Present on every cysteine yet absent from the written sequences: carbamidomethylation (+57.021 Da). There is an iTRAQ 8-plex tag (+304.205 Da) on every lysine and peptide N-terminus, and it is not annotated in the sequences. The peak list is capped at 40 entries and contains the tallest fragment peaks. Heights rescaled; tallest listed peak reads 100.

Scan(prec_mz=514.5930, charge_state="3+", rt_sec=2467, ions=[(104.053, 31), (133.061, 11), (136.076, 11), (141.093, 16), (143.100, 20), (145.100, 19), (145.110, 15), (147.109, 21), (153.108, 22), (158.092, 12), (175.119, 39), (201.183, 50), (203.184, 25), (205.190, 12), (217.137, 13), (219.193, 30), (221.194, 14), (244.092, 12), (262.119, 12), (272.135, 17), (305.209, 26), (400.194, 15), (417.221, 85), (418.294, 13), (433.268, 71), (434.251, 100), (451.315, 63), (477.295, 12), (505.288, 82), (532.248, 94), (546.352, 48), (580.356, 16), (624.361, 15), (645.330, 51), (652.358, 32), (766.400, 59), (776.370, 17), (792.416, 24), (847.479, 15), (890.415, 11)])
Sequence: EAFNMIDQNR [near certain, 99%]
Mods: only the fixed ones; Calculated mass: 1540.7611 Da; Mass error: -2.5 ppm; Share of listed intensity explained: 58%; Bond coverage: 8 of 9; Measured neutral mass: 1540.757 Da
Fragment ions: 104.053 [M immonium], 158.092 [y1-NH3], 175.119 [y1], 244.092 [DQ internal], 262.119 [FN internal], 272.135 [y2-NH3], 305.209 [tag ion], 400.194 [y3-NH3], 417.221 [y3], 434.251 [b1], 477.295 [a2], 505.288 [b2], 532.248 [y4], 624.361 [a3], 645.330 [y5], 652.358 [b3], 766.400 [b4], 776.370 [y6], 890.415 [y7]

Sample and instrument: Sample species: Homo sapiens. The digesting enzyme was trypsin. The instrument used was Q Exactive.